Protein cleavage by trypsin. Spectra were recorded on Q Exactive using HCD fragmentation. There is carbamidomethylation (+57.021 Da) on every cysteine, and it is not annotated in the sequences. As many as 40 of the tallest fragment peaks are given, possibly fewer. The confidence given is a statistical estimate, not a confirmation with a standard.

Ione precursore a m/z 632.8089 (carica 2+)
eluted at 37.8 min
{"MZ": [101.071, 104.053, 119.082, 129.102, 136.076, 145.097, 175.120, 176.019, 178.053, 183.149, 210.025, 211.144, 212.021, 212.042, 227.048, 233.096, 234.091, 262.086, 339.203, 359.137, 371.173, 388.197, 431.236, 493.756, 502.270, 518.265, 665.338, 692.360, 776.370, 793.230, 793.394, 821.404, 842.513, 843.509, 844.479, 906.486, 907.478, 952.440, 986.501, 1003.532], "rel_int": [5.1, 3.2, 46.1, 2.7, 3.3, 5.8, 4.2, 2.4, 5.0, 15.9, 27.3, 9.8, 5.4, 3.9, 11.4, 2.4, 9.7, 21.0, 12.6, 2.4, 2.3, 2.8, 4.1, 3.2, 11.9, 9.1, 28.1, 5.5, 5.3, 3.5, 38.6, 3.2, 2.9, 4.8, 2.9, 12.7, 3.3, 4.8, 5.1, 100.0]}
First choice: TCPLQFSQQR (high, 99%)
Mods: only the fixed ones; Formula: C53H85N17O17S; Calculated mass: 1263.6030 Da; Precursor mass error: +0.2 ppm; Bonds covered: 7 of 9; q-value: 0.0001; Precursor neutral mass: 1263.603 Da; Order not shown by the fragments: T1-C2
Marked peaks: 175.120 [y1 +R] | 431.236 [y3 +QQ] | 518.265 [y4 +S] | 665.338 [y5 +F] | 793.394 [y6 +Q] | 906.486 [y7 +L] | 1003.532 [y8 +P] | 502.270 [y8(2+)] | 262.086 [b2 +TC] | 359.137 [b3 +P] | 776.370 [y6-NH3] | 388.197 [y6-H2O(2+)] | 986.501 [y8-NH3] | 493.756 [y8-NH3(2+)] | 234.091 [a2] | 183.149 [PL-CO internal] | 211.144 [PL internal] | 339.203 [PLQ internal] | 371.173 [CPL internal] | 101.071 [imm Q]